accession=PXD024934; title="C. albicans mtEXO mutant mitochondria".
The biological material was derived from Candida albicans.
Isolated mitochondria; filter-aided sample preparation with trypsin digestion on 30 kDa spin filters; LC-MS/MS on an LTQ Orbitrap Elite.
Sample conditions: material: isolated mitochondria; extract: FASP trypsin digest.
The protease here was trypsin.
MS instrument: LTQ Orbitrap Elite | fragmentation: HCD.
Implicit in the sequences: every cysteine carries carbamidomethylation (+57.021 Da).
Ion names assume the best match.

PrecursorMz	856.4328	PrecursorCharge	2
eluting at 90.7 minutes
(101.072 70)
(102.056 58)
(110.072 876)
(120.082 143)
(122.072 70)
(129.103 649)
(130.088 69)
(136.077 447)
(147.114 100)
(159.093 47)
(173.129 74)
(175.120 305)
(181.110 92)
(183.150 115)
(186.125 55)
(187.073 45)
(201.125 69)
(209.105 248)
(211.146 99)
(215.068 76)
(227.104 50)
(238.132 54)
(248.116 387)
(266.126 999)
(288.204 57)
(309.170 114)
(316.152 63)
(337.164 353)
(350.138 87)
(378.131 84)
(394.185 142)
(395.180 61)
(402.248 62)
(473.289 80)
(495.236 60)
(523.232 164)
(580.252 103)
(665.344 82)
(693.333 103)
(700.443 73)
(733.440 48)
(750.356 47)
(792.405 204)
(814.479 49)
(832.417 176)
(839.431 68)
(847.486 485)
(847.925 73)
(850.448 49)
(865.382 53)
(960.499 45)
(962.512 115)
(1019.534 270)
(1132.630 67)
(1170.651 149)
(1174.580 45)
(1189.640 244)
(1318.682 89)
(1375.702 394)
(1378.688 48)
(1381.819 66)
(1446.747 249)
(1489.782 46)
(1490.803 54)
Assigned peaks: 175.12 (y1); 288.20 (y2); 402.25 (y3); 473.29 (y4); 733.44 (y6); 847.49 (y7); 962.51 (y8); 1019.53 (y9); 1189.64 (y11); 1318.68 (y12); 1375.70 (y13); 1446.75 (y14); 792.41 (y15²⁺); 266.13 (b3); 337.16 (b4); 394.19 (b5); 523.23 (b6); 580.25 (b7); 693.33 (b8); 750.36 (b9); 865.38 (b10); 248.12 (b3-H2O); 101.07 (a2); 238.13 (a3); 309.17 (a4); 495.24 (a6); 665.34 (a8); 847.93 (prec-NH3²⁺); 181.11 (int AH-CO); 187.07 (int GE); 209.11 (int AH); 102.06 (E immonium); 110.07 (H immonium); 120.08 (F immonium)
Possible identities:
1. GAHAGEGLGN[Deamidated]NFLANIR: almost certain, 99%
Modified residues: deamidation on N10
Formula: C73H114N24O24
Monoisotopic mass: 1710.8438 Da
Mass error: +4.2 ppm
Explained intensity: 69%
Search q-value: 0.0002
Protein match: Obg-like ATPase 1 (YBN5, A0A1D8PDE8)
Location: 99-115
Protein's organism: Candida albicans
Order not shown by the fragments: G1-A2, F12-L13